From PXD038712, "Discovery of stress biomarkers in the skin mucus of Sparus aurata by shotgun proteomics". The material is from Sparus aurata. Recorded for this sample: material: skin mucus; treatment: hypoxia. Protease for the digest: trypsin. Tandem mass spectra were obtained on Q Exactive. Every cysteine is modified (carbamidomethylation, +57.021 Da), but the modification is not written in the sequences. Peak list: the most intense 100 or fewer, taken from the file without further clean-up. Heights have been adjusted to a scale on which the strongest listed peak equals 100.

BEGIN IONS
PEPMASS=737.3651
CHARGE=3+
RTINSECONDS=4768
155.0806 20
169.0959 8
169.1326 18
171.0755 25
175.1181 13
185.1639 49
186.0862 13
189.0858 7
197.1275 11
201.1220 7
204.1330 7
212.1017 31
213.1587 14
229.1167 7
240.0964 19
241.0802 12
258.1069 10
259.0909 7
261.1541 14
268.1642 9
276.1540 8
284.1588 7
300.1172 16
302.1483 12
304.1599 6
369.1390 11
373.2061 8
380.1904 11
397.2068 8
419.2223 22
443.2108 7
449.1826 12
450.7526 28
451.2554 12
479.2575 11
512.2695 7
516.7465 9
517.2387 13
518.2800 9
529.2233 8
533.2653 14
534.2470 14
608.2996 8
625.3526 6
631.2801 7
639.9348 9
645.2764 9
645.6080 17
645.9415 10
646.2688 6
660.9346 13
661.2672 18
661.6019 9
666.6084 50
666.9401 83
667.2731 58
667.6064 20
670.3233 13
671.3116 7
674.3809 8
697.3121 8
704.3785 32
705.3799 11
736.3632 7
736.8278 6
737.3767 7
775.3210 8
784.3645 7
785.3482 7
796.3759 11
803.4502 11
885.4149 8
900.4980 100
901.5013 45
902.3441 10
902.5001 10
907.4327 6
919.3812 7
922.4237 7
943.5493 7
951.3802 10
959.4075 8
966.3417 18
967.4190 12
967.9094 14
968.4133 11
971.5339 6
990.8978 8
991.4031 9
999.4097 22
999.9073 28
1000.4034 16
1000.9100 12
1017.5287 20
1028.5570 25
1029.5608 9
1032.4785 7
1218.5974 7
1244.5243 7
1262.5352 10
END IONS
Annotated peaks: 276.1540 y2 +EK, 518.2800 y4 +EL, 704.3785 y6 +SV, 803.4502 y7 +V, 900.4980 y8 +P, 450.7526 y8++, 971.5339 y9 +A, 1028.5570 y10 +G, 189.0858 b2 +ST, 529.2233 b5 +EPN, 697.3121 b7 +PA, 796.3759 b8 +V, 171.0755 b2-H2O, 300.1172 b3-H2O, 268.1642 internal PAV, 284.1588 internal PVS, 380.1904 internal PNPA, 397.2068 internal PAVE, 479.2575 internal PNPAV, 512.2695 internal PVSVE, 608.2996 internal PNPAVE, 625.3526 internal PVSVEL, 451.2554 y8++ M+1, 705.3799 y6 M+1, 901.5013 y8 M+1, 902.5001 y8 M+2, 1029.5608 y10 M+1
Putative peptide: STEPNPAVEEQGAPVSVELEK
Reliability: 99%
Monoisotopic mass: 2209.0750 Da | Backbone bonds with an ion: 11 of 20 | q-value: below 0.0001 | Protein's organism: Sparus aurata | Residues the ladder does not order: S1-T2, E3-N5, P6-A7, E9-Q11, S16-V17, E18-L19, E20-K21
Probable second peptide in the scan: VIPGFM(+15.99)CQGGDFTNHNGTGGK (3+, m/z 737.33): 204.1330 y2, 213.1587 b2, 261.1541 y3, 419.2223 y5, 533.2653 y6, 670.3233 y7, 784.3645 y8, 885.4149 y9, 1032.4785 y10